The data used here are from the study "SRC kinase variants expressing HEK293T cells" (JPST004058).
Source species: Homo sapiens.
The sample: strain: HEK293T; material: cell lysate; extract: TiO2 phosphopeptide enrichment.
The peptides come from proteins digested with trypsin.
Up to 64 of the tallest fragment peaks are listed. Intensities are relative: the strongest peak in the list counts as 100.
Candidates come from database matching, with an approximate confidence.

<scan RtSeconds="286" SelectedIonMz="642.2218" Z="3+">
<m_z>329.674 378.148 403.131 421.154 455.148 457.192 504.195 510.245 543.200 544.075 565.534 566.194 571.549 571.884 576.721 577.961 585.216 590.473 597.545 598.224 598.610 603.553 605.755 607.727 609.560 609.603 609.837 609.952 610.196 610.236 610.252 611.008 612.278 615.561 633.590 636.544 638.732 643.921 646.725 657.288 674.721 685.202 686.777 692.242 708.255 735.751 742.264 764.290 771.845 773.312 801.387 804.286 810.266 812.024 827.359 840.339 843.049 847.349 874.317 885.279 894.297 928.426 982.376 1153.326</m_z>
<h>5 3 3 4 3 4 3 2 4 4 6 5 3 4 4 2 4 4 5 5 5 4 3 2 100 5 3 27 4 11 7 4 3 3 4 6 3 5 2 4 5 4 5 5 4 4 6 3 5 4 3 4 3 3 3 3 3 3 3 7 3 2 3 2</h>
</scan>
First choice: DDSHSAEDS(+79.97)EDEKEDH
Match confidence: 0.65
Measured neutral mass: 1923.644 Da
Assigned peaks: prec-H3PO4+++ = 609.560, b15++ = 885.279, b7 = 742.264, prec-NH3+++ = 636.544, y14+++ = 565.534, y11++ = 692.242, y9-H3PO4++ = 543.200, y12++ = 735.751, y5 = 657.288, y13++ = 804.286, b4 = 455.148, y6-NH3++ = 378.148, b10 = 1153.326, y10-H3PO4++ = 607.727